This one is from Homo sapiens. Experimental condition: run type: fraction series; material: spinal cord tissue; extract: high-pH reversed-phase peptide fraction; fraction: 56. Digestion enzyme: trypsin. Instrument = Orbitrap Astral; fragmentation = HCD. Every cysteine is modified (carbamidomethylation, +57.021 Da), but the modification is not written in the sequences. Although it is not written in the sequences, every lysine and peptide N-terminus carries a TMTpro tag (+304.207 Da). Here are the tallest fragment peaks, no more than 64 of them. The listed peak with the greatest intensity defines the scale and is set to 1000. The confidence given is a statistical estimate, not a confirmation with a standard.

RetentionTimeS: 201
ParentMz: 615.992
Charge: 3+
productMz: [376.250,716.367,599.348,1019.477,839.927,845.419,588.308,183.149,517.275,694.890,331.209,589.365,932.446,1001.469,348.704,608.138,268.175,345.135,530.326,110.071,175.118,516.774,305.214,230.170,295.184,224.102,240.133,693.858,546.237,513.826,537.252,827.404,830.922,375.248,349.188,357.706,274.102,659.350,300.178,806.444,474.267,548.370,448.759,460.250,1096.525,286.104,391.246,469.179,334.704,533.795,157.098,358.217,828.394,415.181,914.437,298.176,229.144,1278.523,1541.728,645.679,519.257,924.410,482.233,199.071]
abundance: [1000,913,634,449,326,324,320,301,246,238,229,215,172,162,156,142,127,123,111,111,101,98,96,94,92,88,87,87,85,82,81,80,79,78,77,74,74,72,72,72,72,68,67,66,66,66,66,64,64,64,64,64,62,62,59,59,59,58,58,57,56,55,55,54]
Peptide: APGSPLSSEGAAGEGVR - 99%
Cleavages seen: 12 of 16
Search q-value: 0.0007
Protein match: CapZ-interacting protein (RCSD1, Q6JBY9)
Organism: Homo sapiens
Measured neutral mass: 1844.954 Da
Fragment assignments:
- GV internal, 157.10
- y1+, 175.12
- SEG internal, 274.10
- SPL internal, 298.18
- tag ion, 305.21
- y3+, 331.21
- b1+, 376.25
- y4+, 460.25
- y5+, 517.28
- b3+, 530.33
- y6+, 588.31
- b4-H2O+, 599.35
- y7+, 659.35
- y8+, 716.37
- y9-H2O+, 827.40
- y9-NH3+, 828.39
- y9+, 845.42
- y10-H2O+, 914.44
- y10+, 932.45
- y11-H2O+, 1001.47
- y11+, 1019.48